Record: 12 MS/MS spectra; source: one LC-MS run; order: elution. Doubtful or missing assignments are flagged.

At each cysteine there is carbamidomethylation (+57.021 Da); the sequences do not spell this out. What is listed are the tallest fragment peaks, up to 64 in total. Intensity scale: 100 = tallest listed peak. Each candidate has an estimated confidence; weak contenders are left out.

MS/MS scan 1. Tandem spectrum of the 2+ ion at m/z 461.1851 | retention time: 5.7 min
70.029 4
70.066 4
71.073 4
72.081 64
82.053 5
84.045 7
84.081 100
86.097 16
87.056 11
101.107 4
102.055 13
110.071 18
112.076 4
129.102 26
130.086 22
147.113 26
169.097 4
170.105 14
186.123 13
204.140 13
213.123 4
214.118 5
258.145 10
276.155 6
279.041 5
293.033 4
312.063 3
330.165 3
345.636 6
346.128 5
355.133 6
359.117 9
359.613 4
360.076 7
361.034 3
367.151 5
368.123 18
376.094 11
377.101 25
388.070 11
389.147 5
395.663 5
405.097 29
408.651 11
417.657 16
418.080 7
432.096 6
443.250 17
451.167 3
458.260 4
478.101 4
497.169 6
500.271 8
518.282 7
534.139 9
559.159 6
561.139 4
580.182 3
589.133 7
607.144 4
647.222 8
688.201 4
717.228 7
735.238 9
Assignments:
- y1, 147.113
- y2, 276.155
- b2, 214.118
- y1-H2O, 129.102
- y1-NH3, 130.086
- y2-H2O, 258.145
- a1, 87.056
- a2, 186.123
- immonium V, 72.081
- immonium E-H2O, 84.045
- immonium K-NH3, 84.081
- immonium L/I, 86.097
- immonium K, 101.107
- immonium E, 102.055
- immonium H, 110.071
First choice: NVHELEK + an iron(III) ion in place of three protons (+52.911 Da) (site open) (doubtful)

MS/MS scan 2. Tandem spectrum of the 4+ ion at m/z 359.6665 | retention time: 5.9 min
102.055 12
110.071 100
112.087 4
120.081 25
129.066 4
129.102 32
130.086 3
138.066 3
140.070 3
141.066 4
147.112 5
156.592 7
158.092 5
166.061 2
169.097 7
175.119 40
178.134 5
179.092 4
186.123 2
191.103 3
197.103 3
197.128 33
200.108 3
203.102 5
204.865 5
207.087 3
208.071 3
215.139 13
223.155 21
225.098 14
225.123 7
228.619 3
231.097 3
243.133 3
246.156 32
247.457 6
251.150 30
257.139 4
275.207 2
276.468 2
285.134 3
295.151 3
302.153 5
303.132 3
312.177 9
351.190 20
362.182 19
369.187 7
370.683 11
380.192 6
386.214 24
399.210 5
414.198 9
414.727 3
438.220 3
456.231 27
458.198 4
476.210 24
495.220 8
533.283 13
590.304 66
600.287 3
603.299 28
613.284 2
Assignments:
- y1, 175.119
- y2, 312.177
- y2++, 156.592
- y3, 399.210
- y3++, 200.108
- y4, 456.231
- y4++, 228.619
- y5, 603.299
- y5++, 302.153
- y6++, 370.683
- y6+++, 247.457
- y7++, 414.198
- y7+++, 276.468
- b2, 251.150
- b3, 380.192
- b4, 495.220
- y1-NH3, 158.092
- y2-NH3, 295.151
- y3-H2O++, 191.103
- y4-H2O, 438.220
- b3-H2O, 362.182
- a2, 223.155
- int SH-CO, 197.103
- int SH-H2O, 207.087
- int LE-CO, 215.139
- int SH, 225.098
- int LE-H2O, 225.123
- int LE, 243.133
- int HF-CO, 257.139
- int HF, 285.134
- immonium E, 102.055
- immonium H, 110.071
- immonium R-NH3, 112.087
- immonium F, 120.081
First choice: HLEN(+0.98)NSHFGSHR (fairly confident); alternatively HLENN(+0.98)SHFGSHR (doubtful)
Bond coverage: 10 of 11; Source protein: ATP-dependent RNA helicase A (Dhx9, O70133); Stretches of unproven order: H1-L2

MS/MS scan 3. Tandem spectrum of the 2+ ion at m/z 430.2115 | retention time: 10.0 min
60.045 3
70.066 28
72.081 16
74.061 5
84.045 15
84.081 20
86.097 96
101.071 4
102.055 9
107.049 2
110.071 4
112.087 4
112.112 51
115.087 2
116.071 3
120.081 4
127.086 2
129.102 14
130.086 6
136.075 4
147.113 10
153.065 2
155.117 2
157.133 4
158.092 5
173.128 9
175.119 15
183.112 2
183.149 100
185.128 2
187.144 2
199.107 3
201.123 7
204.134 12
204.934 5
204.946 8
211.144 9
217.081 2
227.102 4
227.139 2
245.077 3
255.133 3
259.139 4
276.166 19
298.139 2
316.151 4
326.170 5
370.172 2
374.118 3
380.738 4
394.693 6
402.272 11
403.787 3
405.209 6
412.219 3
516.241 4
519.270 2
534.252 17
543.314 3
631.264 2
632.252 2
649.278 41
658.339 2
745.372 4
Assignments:
- y1, 175.119
- y2, 276.166
- y3, 405.209
- y4, 534.252
- y5, 649.278
- b2, 211.144
- b3, 326.170
- y1-NH3, 158.092
- y2-NH3, 259.139
- y4-H2O, 516.241
- y5-H2O, 631.264
- y5-NH3, 632.252
- a1, 70.066
- a2, 183.149
- int DE-CO, 217.081
- int DE, 245.077
- int DEE, 374.118
- immonium T, 74.061
- immonium E-H2O, 84.045
- immonium L/I, 86.097
- immonium E, 102.055
- immonium R-NH3, 112.087
First choice: (+26.02)-ALDEETR (leaning)

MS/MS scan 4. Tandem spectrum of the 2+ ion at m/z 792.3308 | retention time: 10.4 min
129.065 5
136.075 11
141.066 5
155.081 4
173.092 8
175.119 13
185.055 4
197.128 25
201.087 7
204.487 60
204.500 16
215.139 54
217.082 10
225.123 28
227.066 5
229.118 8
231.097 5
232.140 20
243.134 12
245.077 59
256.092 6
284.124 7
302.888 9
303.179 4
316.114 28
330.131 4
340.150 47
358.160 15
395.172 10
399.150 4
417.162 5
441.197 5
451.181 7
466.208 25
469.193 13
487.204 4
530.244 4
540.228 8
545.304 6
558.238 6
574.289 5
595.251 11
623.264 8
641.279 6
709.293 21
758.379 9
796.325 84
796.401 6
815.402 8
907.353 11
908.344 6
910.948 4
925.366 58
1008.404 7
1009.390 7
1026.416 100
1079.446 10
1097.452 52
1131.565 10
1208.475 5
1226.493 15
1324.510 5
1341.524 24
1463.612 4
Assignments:
- y1, 175.119
- y2, 232.140
- y3, 395.172
- y4, 466.208
- y5, 595.251
- y6, 709.293
- y7, 796.325
- y8, 925.366
- y9, 1026.416
- y10, 1097.452
- y11, 1226.493
- y12, 1341.524
- b2, 243.134
- b3, 358.160
- b4, 487.204
- b5, 558.238
- y8-H2O, 907.353
- y8-NH3, 908.344
- y9-H2O, 1008.404
- y9-NH3, 1009.390
- y10-H2O, 1079.446
- y11-H2O, 1208.475
- b2-H2O, 225.123
- b3-H2O, 340.150
- b4-H2O, 469.193
- b5-H2O, 540.228
- b6-H2O, 641.279
- a2, 215.139
- a5, 530.244
- int AT-H2O, 155.081
- int AT, 173.092
- int EA, 201.087
- int ES, 217.082
- int DE-H2O, 227.066
- int LD, 229.118
- int TE, 231.097
- int DE, 245.077
- int DEA, 316.114
- int DEAT, 417.162
First choice: ELDEATESNEAM(+31.99)GR (fairly confident)
Bond coverage: 12 of 13; Source protein: Myosin-11 (Myh11, O08638); Stretches of unproven order: E1-L2

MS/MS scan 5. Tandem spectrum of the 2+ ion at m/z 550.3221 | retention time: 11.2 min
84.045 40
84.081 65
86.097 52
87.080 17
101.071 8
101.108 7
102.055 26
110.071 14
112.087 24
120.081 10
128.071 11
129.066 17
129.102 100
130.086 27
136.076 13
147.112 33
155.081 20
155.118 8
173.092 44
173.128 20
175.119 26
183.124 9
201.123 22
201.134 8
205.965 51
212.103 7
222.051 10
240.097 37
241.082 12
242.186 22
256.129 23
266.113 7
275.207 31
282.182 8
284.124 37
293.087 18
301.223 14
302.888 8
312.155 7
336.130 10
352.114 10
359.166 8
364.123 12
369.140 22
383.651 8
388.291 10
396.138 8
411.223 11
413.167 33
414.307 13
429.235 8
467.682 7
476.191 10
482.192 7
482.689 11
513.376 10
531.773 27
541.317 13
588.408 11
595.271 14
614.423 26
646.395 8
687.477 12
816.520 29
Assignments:
- y1, 147.112
- y2, 275.207
- y3, 388.291
- y5, 588.408
- y6, 687.477
- y7, 816.520
- b2, 284.124
- b3, 413.167
- y1-H2O, 129.102
- y1-NH3, 130.086
- b2-H2O, 266.113
- b3-NH3, 396.138
- b5-H2O, 595.271
- a1, 128.071
- a2, 256.129
- parent-H2O++, 541.317
- int EVTV, 429.235
- immonium E-H2O, 84.045
- immonium K-NH3, 84.081
- immonium L/I, 86.097
- immonium Q, 101.071
- immonium K, 101.108
- immonium E, 102.055
First choice: (+26.02)-EQEVTVLKK (leaning)

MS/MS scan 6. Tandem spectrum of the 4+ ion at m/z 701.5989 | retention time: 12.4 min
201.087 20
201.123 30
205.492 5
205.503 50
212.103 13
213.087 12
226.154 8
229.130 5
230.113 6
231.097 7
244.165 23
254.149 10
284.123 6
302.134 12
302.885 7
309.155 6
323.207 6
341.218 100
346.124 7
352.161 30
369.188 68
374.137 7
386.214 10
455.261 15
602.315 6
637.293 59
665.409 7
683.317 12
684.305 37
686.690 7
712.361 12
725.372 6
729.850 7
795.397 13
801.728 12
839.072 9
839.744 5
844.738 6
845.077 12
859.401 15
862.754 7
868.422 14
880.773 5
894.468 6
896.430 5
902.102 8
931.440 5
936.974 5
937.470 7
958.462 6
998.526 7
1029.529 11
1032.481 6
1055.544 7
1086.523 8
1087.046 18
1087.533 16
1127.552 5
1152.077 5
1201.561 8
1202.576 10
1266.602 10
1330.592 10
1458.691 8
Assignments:
- y2, 244.165
- y3, 341.218
- y4, 455.261
- y6, 712.361
- y7, 859.401
- y8, 958.462
- y9, 1086.523
- y10, 1201.561
- y11, 1330.592
- y12, 1458.691
- y12++, 729.850
- y16++, 936.974
- y18++, 1029.529
- y18+++, 686.690
- y19++, 1087.046
- y21+++, 801.728
- y22++, 1266.602
- y22+++, 844.738
- y23+++, 868.422
- y24+++, 902.102
- b2, 201.123
- b9, 931.440
- b10, 1032.481
- y2-H2O, 226.154
- y3-H2O, 323.207
- y7-CH4SO, 795.397
- y8-CH4SO, 894.468
- b3-H2O, 254.149
- int TAE-H2O, 284.123
- int TAE, 302.134
- int NPP, 309.155
- int TEN(+0.98), 346.124
- y22+++ iso1, 845.077
- y16++ iso1, 937.470
First choice: VTAETEN(+0.98)GKTVTIKEDQVM(+15.99)Q(+0.98)QNPPK (tentative); alternatively VTAETEN(+0.98)GKTVTIKEDQVM(+15.99)QQ(+0.98)NPPK (tentative)
Source protein: Myosin-6 (Myh6, Q02566)

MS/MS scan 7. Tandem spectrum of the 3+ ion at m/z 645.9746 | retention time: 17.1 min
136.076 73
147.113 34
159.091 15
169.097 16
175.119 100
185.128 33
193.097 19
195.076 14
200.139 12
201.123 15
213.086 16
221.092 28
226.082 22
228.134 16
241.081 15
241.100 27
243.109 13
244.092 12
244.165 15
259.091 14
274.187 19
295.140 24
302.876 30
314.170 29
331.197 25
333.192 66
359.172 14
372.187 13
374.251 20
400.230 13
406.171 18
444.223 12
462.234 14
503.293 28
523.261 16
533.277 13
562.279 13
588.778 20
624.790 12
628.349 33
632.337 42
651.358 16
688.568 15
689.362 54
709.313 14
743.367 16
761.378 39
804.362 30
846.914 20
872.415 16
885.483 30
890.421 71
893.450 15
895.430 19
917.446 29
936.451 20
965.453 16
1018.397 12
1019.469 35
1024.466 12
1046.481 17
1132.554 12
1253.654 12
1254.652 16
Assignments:
- y1, 175.119
- y3, 374.251
- y4, 503.293
- y5, 632.337
- y6, 761.378
- y7, 890.421
- y8, 1019.469
- y9, 1132.554
- y13++, 846.914
- b2, 244.092
- b6, 804.362
- b7, 917.446
- b8, 1046.481
- y6-H2O, 743.367
- y6-H2O++, 372.187
- y7-H2O, 872.415
- b2-H2O, 226.082
First choice: (+42.01)-NSFREQLEEEEEAKR (fairly confident)
Bond coverage: 9 of 14; Source protein: Myosin-9 (Myh9, Q8VDD5); Stretches of unproven order: N1-S2, F3-Q6, A13-K14

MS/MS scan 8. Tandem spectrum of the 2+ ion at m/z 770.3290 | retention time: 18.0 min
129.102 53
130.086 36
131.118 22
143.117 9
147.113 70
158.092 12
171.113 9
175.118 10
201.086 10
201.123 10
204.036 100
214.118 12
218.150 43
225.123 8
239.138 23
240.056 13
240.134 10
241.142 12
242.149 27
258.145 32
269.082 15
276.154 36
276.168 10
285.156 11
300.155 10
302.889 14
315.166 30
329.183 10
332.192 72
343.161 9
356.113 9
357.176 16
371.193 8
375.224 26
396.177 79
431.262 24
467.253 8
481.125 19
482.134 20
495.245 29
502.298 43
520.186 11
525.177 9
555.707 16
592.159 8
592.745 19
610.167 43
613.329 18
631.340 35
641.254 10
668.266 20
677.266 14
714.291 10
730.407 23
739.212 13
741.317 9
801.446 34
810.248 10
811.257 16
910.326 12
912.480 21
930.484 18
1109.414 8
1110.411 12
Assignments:
- y1, 147.113
- y2, 218.150
- y3, 332.192
- y4, 431.262
- y5, 502.298
- y6, 631.340
- y7, 730.407
- y8, 801.446
- y9, 930.484
- b2, 242.149
- b4, 481.125
- b5, 610.167
- b6, 739.212
- b7, 810.248
- y1-H2O, 129.102
- y1-NH3, 130.086
- y2-NH3, 201.123
- y3-NH3, 315.166
- y6-H2O, 613.329
- y9-H2O, 912.480
- b2-NH3, 225.123
- b5-H2O, 592.159
- int AV-CO, 143.117
- int AV, 171.113
- int AE, 201.086
- int VN, 214.118
- int AVN, 285.156
- int EAV, 300.155
- int AVEA, 371.193
First choice: LQDAEEAVEAVNAK, carrying an iron(III) ion in place of three protons (+52.911 Da) at an undetermined site (fairly confident)

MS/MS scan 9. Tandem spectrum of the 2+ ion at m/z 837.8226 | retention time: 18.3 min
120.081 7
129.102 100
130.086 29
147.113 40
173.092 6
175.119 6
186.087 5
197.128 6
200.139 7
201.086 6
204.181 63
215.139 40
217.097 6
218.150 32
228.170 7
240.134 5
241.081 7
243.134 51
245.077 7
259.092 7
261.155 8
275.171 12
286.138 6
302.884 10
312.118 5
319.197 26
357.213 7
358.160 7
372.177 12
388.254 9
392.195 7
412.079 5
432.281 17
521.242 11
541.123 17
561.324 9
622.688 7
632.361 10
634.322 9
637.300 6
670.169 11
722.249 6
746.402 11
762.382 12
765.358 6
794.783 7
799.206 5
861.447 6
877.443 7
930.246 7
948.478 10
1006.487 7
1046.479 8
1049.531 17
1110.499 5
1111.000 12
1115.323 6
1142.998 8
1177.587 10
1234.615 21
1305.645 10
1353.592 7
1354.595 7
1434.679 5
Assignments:
- y1, 147.113
- y2, 218.150
- y3, 319.197
- y4, 432.281
- y5, 561.324
- y6, 632.361
- y7, 746.402
- y8, 877.443
- y9, 1006.487
- b2, 243.134
- b3, 358.160
- y1-H2O, 129.102
- y1-NH3, 130.086
- y2-H2O, 200.139
- a2, 215.139
First choice: LEDEEEMNAELTAK with an iron(III) ion in place of three protons (+52.911 Da) (unlocalised) (fairly confident)

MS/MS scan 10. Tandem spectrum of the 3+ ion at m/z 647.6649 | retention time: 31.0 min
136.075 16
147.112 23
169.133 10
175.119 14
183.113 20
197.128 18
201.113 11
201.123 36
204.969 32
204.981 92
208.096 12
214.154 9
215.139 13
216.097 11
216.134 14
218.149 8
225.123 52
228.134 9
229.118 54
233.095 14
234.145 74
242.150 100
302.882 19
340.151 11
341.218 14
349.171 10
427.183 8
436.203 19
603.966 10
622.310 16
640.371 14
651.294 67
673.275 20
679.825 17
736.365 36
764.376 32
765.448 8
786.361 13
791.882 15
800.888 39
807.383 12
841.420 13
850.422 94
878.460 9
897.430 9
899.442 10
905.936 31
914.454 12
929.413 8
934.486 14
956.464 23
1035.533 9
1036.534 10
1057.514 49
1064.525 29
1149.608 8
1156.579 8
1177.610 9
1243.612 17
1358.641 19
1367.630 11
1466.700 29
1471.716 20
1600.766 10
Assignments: nothing assigned
First choice: unidentified

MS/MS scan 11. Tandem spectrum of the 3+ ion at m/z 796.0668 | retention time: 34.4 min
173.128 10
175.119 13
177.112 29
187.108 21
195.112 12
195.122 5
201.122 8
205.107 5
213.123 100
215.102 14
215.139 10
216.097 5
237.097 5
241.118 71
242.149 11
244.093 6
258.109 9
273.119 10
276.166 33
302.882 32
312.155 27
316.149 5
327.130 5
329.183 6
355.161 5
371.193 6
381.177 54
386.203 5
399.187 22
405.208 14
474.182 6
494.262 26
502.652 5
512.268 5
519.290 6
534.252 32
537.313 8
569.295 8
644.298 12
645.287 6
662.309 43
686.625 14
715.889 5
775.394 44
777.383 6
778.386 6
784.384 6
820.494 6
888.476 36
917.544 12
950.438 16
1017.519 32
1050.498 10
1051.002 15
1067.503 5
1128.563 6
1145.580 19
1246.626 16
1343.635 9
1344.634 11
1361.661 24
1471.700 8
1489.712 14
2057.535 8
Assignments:
- y1, 175.119
- y2, 276.166
- y3, 405.208
- y4, 534.252
- y5, 662.309
- y6, 775.394
- y7, 888.476
- y8, 1017.519
- y9, 1145.580
- y10, 1246.626
- y11, 1361.661
- y12, 1489.712
- b2, 241.118
- b3, 312.155
- b4, 399.187
- b5, 512.268
- b6, 569.295
- b8, 784.384
- y5-H2O, 644.298
- y5-NH3, 645.287
- y11-H2O, 1343.635
- y11-NH3, 1344.634
- y12-H2O, 1471.700
- b4-H2O, 381.177
- b5-H2O, 494.262
- a2, 213.123
- a4, 371.193
- int SL-CO, 173.128
- int SL, 201.122
- int SQ, 216.097
- int QL, 242.149
- int QD, 244.093
- int QE, 258.109
- int GSQ, 273.119
- int SQL, 329.183
- int LGSQ, 386.203
- int DTQE, 474.182
First choice: (+26.02)-DVASLGSQLQDTQELLQEETR (fairly confident)
Bond coverage: 18 of 20; Source protein: Myosin-11 (Myh11, O08638); Stretches of unproven order: D1-V2, S7-Q8

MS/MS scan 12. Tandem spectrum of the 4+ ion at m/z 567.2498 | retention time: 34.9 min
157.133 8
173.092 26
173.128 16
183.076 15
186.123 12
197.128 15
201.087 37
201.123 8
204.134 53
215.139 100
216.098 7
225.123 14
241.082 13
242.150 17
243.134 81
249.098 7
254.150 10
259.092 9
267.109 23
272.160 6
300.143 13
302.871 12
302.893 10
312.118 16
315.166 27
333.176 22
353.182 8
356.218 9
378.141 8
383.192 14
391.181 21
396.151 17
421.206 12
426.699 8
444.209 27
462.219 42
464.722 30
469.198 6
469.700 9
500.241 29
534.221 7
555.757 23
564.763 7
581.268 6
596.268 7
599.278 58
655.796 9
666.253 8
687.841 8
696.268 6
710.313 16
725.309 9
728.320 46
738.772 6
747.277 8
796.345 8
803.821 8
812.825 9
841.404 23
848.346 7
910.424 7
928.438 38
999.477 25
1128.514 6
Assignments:
- y2, 204.134
- y3, 333.176
- y4, 462.219
- y5, 599.278
- y5++, 300.143
- y6, 728.320
- y7, 841.404
- y7++, 421.206
- y8, 928.438
- y8++, 464.722
- y9, 999.477
- y9++, 500.241
- y10, 1128.514
- y10++, 564.763
- y2-H2O, 186.123
- y3-H2O, 315.166
- y4-H2O, 444.209
- y5-H2O, 581.268
- y6-H2O, 710.313
- y8-H2O, 910.424
- y10-H2O++, 555.757
- y12-H2O++, 655.796
- int EA-CO, 173.092
- int SL-CO, 173.128
- int EA-H2O, 183.076
- int EA, 201.087
- int SL, 201.123
- int EL-CO, 215.139
- int EL-H2O, 225.123
- int EE-H2O, 241.082
- int LQ, 242.150
- int EL, 243.134
- int EH-H2O, 249.098
- int ASL-H2O, 254.150
- int EE, 259.092
- int EH, 267.109
- int ASL, 272.160
- int EHE-H2O, 378.141
- int EHE, 396.151
First choice: SELQAS(+79.97)LEEAEASLEHEEGK (tentative); alternatively S(+79.97)ELQASLEEAEASLEHEEGK (doubtful)
Source protein: Myosin-4 (Myh4, Q5SX39)

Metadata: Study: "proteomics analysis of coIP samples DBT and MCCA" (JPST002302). The sample derives from Mus musculus. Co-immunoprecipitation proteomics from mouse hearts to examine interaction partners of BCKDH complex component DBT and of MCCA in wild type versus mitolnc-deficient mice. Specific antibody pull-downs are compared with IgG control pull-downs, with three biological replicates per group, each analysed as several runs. The digesting enzyme was trypsin. Peptides were fragmented with HCD and the spectra were recorded on Q Exactive.